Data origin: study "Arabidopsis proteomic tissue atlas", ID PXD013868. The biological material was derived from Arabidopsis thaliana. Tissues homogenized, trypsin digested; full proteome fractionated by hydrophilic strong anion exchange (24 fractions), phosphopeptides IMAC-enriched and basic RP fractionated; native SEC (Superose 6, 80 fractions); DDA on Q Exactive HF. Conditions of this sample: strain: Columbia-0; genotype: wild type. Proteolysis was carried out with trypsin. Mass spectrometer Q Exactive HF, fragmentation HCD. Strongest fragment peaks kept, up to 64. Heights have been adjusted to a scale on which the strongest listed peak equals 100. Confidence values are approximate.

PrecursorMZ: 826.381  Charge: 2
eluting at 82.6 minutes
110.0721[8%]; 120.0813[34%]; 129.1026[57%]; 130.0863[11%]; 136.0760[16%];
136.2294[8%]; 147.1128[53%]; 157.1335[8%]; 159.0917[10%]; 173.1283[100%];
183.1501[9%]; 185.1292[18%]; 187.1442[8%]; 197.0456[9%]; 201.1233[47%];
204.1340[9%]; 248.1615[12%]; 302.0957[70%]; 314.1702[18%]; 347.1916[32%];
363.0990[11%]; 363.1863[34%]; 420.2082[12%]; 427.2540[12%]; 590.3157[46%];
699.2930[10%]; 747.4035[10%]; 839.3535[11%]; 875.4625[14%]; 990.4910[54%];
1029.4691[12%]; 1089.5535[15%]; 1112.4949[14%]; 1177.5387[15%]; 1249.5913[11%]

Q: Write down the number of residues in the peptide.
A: It contains 14 residues.

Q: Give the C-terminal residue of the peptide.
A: That is lysine (K).

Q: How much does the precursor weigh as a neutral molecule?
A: The value is 1650.747 Da, the product of (m/z − 1.00728) and 2.

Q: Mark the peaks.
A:
147.1128 → y1
363.1863 → y3
590.3157 → y5
875.4625 → y7
990.4910 → y8
1089.5535 → y9
1249.5913 → y10
201.1233 → b2
129.1026 → y1-H2O
130.0863 → y1-NH3
173.1283 → a2
363.0990 → int(SDC[+57.0215])
159.0917 → immonium W

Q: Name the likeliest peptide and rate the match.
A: SISDC[+57.0215]VDWVVQSEK
ID confidence: 0.99
Other candidates: none

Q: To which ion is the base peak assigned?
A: You are looking at a2 at m/z 173.1283, which corresponds to the first 2 residues (SI), charge 1+, minus CO.

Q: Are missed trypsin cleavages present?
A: It has none.

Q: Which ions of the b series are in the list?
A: b2.

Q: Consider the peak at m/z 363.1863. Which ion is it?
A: The ion y3 gives the peak at m/z 363.1863; it corresponds to the last 3 residues (SEK), charge 1+.